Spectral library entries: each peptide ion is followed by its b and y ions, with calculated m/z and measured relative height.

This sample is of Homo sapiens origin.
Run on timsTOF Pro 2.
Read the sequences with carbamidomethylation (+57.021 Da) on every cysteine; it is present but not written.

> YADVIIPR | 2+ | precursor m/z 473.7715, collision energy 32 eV
235.1077	24	b2+
272.1717	25	y2+
350.1347	37	b3+
385.2558	20	y3+
449.2031	19	b4+
498.3398	86	y4+
597.4083	100	y5+
712.4352	45	y6+
783.4723	71	y7+

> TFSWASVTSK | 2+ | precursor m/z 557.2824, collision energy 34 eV
234.1448	8	y2+
249.1234	22	b2+
335.1925	50	y3+
336.1554	14	b3+
434.2609	14	y4+
521.2930	26	y5+
522.2347	9	b4+
592.3301	100	y6+
593.2719	6	b5+
778.4094	67	y7+
779.3723	4	b7+
865.4414	65	y8+
1012.5098	9	y9+

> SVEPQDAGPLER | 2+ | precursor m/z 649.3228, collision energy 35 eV
304.1616	91	y2+
316.1503	41	b3+
413.2031	51	b4+
514.2984	66	y4+
571.3198	44	y5+
642.3569	100	y6+
656.2886	62	b6+
757.3839	93	y7+
885.4424	65	y8+
982.4952	87	y9+
1111.5378	13	y10+

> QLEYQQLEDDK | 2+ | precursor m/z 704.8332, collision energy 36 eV
371.1925	20	b3+
506.2093	57	y4+
534.2559	16	b4+
619.2933	100	y5+
662.3144	43	b5+
747.3519	21	y6+
875.4105	40	y7+
1038.4739	36	y8+
1167.5165	50	y9+
1262.5536	17	b10+
1280.6005	17	y10+

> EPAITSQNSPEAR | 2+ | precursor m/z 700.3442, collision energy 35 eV
411.2238	37	b4+
472.2514	88	y4+
512.2715	17	b5+
559.2834	56	y5+
673.3264	56	y6+
801.3849	67	y7+
888.4170	54	y8+
989.4647	100	y9+
1102.5487	43	y10+
1173.5858	31	y11+

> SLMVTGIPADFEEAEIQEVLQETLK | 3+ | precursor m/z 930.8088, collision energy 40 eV
490.2871	92	y4+
532.2800	41	b5+
589.3014	92	b6+
618.3457	94	y5+
702.3855	65	b7+
731.4298	11	y6+
830.4982	31	y7+
959.5408	48	y8+
985.5023	100	b10+
1045.0204	80	y18++
1087.5994	86	y9+
1130.0732	61	y20++
1180.5970	75	y21++
1400.7632	69	y12+

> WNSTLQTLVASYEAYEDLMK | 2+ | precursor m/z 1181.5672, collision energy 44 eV
301.1295	56	b2+
388.1615	97	b3+
391.2374	55	y3+
489.2092	92	b4+
602.2933	100	b5+
730.3519	80	b6+
798.3702	58	y6+
944.4836	47	b8+
1043.5520	71	b9+
1114.5891	13	b10+
1161.5133	23	y9+
1201.6212	67	b11+
1248.5453	22	y10+
1319.5824	67	y11+
1418.6508	33	y12+

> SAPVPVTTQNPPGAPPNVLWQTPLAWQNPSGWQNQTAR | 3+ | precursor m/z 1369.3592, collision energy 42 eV
347.2037	71	y3+
551.3188	49	b6+
589.3052	42	y5+
652.3665	69	b7+
693.8291	82	y12++
753.4141	89	b8+
903.4431	22	y7+
927.4557	71	y16++
960.4646	12	y8+
977.9796	98	y17++
995.5156	67	b10+
1042.0088	82	y18++
1144.5494	57	y10+
1258.5923	32	y11+
1317.6797	44	b14+
1386.6509	74	y12+
1395.1990	54	y24++
1459.2283	85	y26++
1556.2810	96	y28++
1572.7302	100	y13+

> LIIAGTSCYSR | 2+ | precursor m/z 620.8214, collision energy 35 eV
227.1754	100	b2+
340.2595	56	b3+
585.2449	13	y4+
672.2770	27	y5+
773.3246	53	y6+
830.3461	56	y7+
901.3832	62	y8+
1014.4673	21	y9+
1127.5514	22	y10+

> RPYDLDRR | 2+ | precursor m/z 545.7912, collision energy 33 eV
254.1611	100	b2+
532.2514	70	b4+
559.3311	25	y4+
645.3355	65	b5+
760.3624	73	b6+
916.4636	64	b7+
934.4741	100	y7+

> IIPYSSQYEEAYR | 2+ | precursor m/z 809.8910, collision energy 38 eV
667.3046	82	y5+
830.3679	100	y6+
952.4775	15	b8+
958.4265	35	y7+
1132.4906	50	y9+
1392.6067	57	y11+

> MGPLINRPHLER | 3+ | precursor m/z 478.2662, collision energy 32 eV
277.6559	44	y4++
286.1220	27	b3+
304.1616	47	y2+
404.2328	43	y6++
417.2456	18	y3+
461.2543	69	y7++
517.7963	45	y8++
554.3045	12	y4+
565.3186	34	b10++
574.3384	58	y9++
622.8647	39	y10++
651.3573	44	y5+
651.3755	100	y11++
879.4869	31	b8+
921.5013	18	y7+
1034.5853	13	y8+

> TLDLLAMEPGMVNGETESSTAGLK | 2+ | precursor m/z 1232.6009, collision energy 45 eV
443.2500	36	b4+
556.3341	100	b5+
627.3712	55	b6+
663.3672	71	y7+
758.4117	35	b7+
887.4543	68	b8+
1022.5001	72	y10+
1079.5215	51	y11+
1193.5645	30	y12+
1292.6328	87	y13+
1577.7476	13	y16+

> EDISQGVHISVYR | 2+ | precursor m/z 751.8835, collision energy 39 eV
245.0768	72	b2+
338.1823	71	y2+
358.1609	69	b3+
445.1929	63	b4+
524.2827	67	y4+
573.2515	39	b5+
630.2729	62	b6+
637.3668	100	y5+
774.4257	98	y6+
866.4003	73	b8+
873.4941	35	y7+
930.5156	78	y8+
979.4843	47	b9+
1058.5741	88	y9+
1066.5164	28	b10+
1145.6062	41	y10+